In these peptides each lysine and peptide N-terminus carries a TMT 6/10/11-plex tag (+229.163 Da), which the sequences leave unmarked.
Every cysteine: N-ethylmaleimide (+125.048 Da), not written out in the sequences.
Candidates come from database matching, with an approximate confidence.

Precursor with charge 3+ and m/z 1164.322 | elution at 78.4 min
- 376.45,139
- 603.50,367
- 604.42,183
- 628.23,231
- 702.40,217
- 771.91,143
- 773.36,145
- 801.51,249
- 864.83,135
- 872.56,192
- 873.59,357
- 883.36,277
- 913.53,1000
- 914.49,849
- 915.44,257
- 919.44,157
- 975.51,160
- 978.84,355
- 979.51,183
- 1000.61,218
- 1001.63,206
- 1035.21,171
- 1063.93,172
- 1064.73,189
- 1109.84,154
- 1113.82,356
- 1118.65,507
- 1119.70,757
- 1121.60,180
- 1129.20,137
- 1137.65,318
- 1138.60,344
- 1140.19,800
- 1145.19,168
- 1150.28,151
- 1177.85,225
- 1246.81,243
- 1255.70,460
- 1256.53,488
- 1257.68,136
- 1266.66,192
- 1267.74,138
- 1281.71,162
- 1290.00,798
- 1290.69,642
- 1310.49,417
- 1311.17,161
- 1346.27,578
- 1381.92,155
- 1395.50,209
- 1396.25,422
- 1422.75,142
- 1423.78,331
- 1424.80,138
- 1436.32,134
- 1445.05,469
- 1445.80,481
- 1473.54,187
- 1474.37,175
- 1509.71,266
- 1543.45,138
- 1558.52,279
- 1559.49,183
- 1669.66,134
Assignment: RLEVADGGLDSAELATQLGVEHQAVVGAVK
Conf.: confident, 99%
Formula: C146[13C]8H258N40[15N]2O49; Theoretical neutral mass: 3489.9197 Da; Bonds covered: 16 of 29; Order taken from the database: R1-D6, G7-D10, S11-E13, L14-A15, T16-Q17, A28-V29
Ions assigned:
603.50	y4
604.42	y4 13C
702.40	y5
771.91	b13^2
801.51	y6
872.56	y7
883.36	y15^2
913.53	b6
975.51	y17^2
978.84	b17^2
1000.61	y8
1035.21	b18^2
1063.93	b19^2
1109.84	y20-18^2
1118.65	y20^2
1119.70	y9-18
1137.65	y9
1177.85	b21^2
1255.70	b10
1266.66	y10
1267.74	y10 13C
1290.00	y24^2
1310.49	b23^2
1395.50	b25^2
1422.75	y12
1445.05	b26^2
1473.54	b27^2
1558.52	b29^2

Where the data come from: The sample under study is from Mus musculus. Proteins were digested with trypsin. Acquisition details: instrument LTQ Orbitrap Velos, fragmentation CID. The fragment scans are low resolution (about ±0.5 m/z).